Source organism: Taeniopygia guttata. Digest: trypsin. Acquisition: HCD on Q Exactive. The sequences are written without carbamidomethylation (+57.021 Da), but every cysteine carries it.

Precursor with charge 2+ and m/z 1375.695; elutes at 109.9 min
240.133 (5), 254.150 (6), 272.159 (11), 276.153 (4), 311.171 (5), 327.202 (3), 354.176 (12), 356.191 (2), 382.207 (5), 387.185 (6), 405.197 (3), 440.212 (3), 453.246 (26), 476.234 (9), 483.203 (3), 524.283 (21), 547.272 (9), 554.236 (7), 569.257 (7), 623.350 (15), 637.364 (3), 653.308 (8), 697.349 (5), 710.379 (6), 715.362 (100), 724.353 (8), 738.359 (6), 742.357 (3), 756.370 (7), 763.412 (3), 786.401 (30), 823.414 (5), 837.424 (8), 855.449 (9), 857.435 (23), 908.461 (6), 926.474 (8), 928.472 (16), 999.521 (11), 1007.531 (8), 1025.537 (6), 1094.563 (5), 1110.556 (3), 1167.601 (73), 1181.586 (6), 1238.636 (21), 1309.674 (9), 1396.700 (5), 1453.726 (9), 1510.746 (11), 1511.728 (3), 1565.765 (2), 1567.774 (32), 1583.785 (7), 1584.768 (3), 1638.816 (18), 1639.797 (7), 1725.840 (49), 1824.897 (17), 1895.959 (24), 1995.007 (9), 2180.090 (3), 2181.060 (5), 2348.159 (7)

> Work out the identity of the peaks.
mz,ion
276.153,y2 +EK
405.197,y3 +E
476.234,y4 +A
547.272,y5 +A
715.362,y7 +PA
786.401,y8 +A
857.435,y9 +A
928.472,y10 +A
999.521,y11 +A
1167.601,y13 +PA
1238.636,y14 +A
1309.674,y15 +A
1396.700,y16 +S
1453.726,y17 +G
1510.746,y18 +G
1567.774,y19 +G
1638.816,y20 +A
1725.840,y21 +S
1824.897,y22 +V
1895.959,y23 +A
1995.007,y24 +V
2180.090,y27 +GGA
2348.159,y29 +PA
272.159,b3 +LAS
756.370,b9
855.449,b10 +V
926.474,b11 +A
1025.537,b12 +V
1583.785,b20
387.185,y3-H2O
697.349,y7-H2O
254.150,b3-H2O
738.359,b9-H2O
837.424,b10-H2O
908.461,b11-H2O
1007.531,b12-H2O
1094.563,b13-H2O
1565.765,b20-H2O
240.133,internal AAP
311.171,internal AAPA
354.176,internal PAGGA
382.207,internal PAAAA
440.212,internal PAAAE
453.246,internal PAGGAV
569.257,internal PAAAEE

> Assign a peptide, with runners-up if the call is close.
1. LASMPAGGAVAVSAGGGSAAPAAAAAPAAAEEK 99%

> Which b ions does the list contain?
b3, b9, b10, b11, b12 and b20.

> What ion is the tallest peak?
The peak at m/z 715.362 is the ion y7, which here means the last 7 residues (PAAAEEK), charge 1+.

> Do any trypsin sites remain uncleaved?
None were missed.